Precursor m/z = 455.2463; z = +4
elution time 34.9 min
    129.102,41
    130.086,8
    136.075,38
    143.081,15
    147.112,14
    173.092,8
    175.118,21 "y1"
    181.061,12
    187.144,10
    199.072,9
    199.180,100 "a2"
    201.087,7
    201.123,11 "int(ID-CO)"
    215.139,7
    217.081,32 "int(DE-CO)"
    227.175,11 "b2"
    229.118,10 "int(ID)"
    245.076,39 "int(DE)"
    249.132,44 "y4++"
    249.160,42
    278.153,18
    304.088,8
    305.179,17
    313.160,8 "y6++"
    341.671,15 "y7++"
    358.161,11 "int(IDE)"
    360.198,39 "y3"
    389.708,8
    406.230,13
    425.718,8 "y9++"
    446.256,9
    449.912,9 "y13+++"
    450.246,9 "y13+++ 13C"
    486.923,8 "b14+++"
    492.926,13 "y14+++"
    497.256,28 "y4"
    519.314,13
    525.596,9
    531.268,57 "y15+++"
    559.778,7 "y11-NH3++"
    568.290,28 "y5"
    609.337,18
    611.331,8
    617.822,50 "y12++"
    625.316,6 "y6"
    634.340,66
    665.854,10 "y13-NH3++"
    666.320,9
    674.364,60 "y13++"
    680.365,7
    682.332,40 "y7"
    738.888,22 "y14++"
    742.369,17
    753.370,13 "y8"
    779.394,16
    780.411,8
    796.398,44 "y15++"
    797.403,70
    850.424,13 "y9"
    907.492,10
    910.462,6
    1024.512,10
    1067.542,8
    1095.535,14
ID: LIDEIVREPAGGAHANR - 0.99
Mods: none
Calculated mass: 1816.9544 Da
Error: +0.9 ppm
Share of listed intensity explained: 57%
Cleavages seen: 12 of 16
Protein match: Acetyl-coenzyme A carboxylase carboxyl transferase subunit alpha (accA, A0ABU7J0Z3)
Position in protein: 259-275
Likely also present: IYDLTTGK [z=2] - y1 147.112, y3 305.179, y4 406.230, y5 519.314, y6 634.340, y7 797.403

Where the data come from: The origin of the sample is Maribacter sp. MAR_2009_72. Sample conditions: strain: MAR_2009_72 (DSM 29384); material: cells; medium: HaHa_100V with 0.3 g/L casamino acids; treatment: galactose; dose: 2 g/L; time: harvest at OD600 0.25. Proteins were digested with trypsin. Measured on Q Exactive HF (HCD).